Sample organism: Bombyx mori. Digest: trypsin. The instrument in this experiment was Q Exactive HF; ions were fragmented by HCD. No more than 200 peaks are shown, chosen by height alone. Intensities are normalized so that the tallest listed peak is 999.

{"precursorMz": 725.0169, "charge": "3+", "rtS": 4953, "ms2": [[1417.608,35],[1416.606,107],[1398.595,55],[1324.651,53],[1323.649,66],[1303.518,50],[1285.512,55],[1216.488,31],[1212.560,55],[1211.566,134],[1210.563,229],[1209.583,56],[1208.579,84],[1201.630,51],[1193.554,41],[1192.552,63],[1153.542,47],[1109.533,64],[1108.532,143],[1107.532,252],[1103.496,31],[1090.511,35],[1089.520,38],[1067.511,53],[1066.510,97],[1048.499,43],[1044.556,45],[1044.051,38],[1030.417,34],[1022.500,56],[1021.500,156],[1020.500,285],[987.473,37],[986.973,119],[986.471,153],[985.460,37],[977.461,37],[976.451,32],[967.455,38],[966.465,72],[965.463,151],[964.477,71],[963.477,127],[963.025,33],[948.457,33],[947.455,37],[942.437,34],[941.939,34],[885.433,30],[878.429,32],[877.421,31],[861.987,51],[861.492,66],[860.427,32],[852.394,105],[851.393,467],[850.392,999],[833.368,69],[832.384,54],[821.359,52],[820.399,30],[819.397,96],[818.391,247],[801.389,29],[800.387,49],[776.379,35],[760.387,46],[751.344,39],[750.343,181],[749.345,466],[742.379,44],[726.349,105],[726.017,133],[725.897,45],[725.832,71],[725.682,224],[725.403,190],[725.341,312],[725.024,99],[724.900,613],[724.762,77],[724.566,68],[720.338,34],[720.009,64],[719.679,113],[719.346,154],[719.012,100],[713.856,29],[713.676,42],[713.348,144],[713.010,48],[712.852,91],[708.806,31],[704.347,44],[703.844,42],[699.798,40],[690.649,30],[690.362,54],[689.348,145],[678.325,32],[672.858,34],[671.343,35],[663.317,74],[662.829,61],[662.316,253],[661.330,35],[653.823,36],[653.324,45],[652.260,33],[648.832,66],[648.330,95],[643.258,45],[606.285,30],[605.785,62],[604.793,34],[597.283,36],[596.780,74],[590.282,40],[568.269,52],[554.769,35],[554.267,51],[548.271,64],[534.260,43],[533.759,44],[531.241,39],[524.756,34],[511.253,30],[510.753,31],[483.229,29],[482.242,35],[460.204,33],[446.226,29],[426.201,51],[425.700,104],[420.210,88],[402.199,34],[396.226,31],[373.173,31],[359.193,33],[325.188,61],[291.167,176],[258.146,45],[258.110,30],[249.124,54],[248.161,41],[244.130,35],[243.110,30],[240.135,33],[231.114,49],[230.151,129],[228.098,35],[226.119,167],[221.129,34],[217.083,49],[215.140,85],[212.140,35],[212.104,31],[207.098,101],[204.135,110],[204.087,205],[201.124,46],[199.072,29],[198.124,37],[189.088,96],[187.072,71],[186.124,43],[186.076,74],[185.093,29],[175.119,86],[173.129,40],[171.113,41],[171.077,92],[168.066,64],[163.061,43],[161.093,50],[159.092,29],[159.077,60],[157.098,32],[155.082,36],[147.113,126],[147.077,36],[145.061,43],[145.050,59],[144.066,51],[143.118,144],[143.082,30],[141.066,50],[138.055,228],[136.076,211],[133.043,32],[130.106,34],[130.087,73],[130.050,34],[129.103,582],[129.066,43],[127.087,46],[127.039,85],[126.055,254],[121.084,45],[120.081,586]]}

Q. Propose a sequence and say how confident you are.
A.
- TKSESGVEFTSGITSNQESGK (99%)

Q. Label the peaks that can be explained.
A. 120.081 Imm-F, 121.084 Imm-F 13C, 129.103 y1-H2O, 130.087 y1-NH3, 130.106 y1-H2O 13C, 143.118 internal-GI-CO, 145.061 internal-SG, 147.113 y1, 157.098 internal-GV, 161.093 internal-TS-CO, 171.077 internal-TS-H2O, 171.113 internal-GI, 186.124 y2-H2O, 189.088 internal-TS, 199.072 internal-SE-H2O, 204.135 y2, 212.140 b2-H2O, 215.140 internal-IT, 217.083 internal-SE, 221.129 internal-FT-CO, 226.119 internal-SGV-H2O, 230.151 b2, 231.114 internal-FT-H2O, 240.135 internal-SGI-H2O, 243.110 internal-NQ, 244.130 internal-SGV, 249.124 internal-FT, 258.110 internal-QE, 258.146 internal-SGI, 291.167 y3, 359.193 internal-TSGI, 373.173 internal-ESGV, 402.199 y4-H2O, 420.210 y4, 425.700 y8++, 426.201 y8++ 13C, 446.226 b4, 482.242 y9++, 483.229 b9++, 510.753 y10++, 511.253 y10++ 13C, 524.756 b10-H2O++, 531.241 y5-NH3, 533.759 b10++, 534.260 b10++ 13C, 548.271 y5, 554.267 y11++, 554.769 y11++ 13C, 568.269 b11-H2O++, 590.282 b6, 596.780 b12-H2O++, 597.283 b12-H2O++ 13C, 604.793 y12++, 605.785 b12++, 606.285 b12++ 13C, 653.324 b13-H2O++, 653.823 b13-H2O++ 13C, 662.316 y6, 663.317 y6 13C, 671.343 b7-H2O, 678.325 y13++, 689.348 b7, 703.844 b14-H2O++, 704.347 b14-H2O++ 13C, 712.852 b14++, 713.348 b14++ 13C, 719.012 precursor-H2O+++, 719.346 precursor-NH3+++, 719.679 precursor-NH3+++ 13C, 720.009 precursor-NH3+++ 13C2, 720.338 precursor-NH3+++ 13C3, 749.345 y7, 750.343 y7 13C, 751.344 y7 13C2, 800.387 b8-H2O, 801.389 b8-H2O 13C, 818.391 b8, 819.397 b8 13C, 820.399 b8 13C2, 832.384 y8-H2O, 833.368 y8-NH3, 850.392 y8, 851.393 y8 13C, 852.394 y8 13C2, 877.421 b17++, 941.939 b18++, 942.437 b18++ 13C, 947.455 b9-H2O, 948.457 b9-H2O 13C, 963.477 y9, 964.477 y9 13C, 965.463 b9, 966.465 b9 13C, 976.451 b19-H2O++, 985.460 b19++, 1020.500 y10, 1021.500 y10 13C, 1022.500 y10 13C2, 1048.499 b10-H2O, 1066.510 b10, 1067.511 b10 13C, 1089.520 y11-H2O, 1107.532 y11, 1108.532 y11 13C, 1109.533 y11 13C2, 1153.542 b11, 1192.552 b12-H2O, 1193.554 b12-H2O 13C, 1208.579 y12, 1209.583 y12 13C, 1210.563 b12, 1211.566 b12 13C, 1212.560 b12 13C2, 1323.649 b13, 1324.651 b13 13C

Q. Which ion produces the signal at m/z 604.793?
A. The peak at m/z 604.793 belongs to y12++, i.e. the last 12 residues (TSGITSNQESGK), charge 2+.

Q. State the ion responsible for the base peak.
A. The ion observed at m/z 850.392 is y8. It represents the last 8 residues (TSNQESGK), charge 1+.

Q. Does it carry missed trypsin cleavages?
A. 1, namely after K2.

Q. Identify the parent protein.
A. Voltage-dependent anion-selective channel protein 3 (101739703, A0A8R2APP9), residues 116 to 136.